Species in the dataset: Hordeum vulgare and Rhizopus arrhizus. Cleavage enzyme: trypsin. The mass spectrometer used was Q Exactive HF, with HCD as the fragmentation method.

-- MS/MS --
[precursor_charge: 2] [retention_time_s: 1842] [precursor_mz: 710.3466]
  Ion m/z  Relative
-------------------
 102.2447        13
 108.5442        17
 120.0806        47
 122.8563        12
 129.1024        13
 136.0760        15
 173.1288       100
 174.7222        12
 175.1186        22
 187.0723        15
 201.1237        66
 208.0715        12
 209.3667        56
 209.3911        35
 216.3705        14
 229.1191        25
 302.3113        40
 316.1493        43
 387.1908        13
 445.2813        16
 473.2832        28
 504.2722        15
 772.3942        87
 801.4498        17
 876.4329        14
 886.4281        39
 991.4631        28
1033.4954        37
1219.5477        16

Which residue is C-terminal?
Residue: arginine (R).

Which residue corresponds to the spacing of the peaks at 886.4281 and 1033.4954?
They sit 147.0673 apart, and that matches phenylalanine (F) (residue mass 147.0684).

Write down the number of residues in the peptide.
Number of residues: 13.

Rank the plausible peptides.
- SIDAFNPSDNAIR	0.99

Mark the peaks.
a2 at 173.1288 | y7 at 772.3942 | b2 at 201.1237 | imm(F) at 120.0806 | b3 at 316.1493 | y8 at 886.4281 | y9 at 1033.4954 | y4 at 473.2832 | internal ID at 229.1191 | y1 at 175.1186 | y11 at 1219.5477 | internal DA at 187.0723 | b4 at 387.1908

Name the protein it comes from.
Amidohydrolase-related domain-containing protein (G6F51_002744, A0A9P6YJC0, Rhizopus oryzae), residues 453 to 465 (not unique: other genes encoding it, 1).

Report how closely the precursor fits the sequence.
Calculated m/z 710.3468 implies an error of -0.3 ppm.

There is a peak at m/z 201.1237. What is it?
The peak at m/z 201.1237 is b2: the first 2 residues (SI), charge 1+.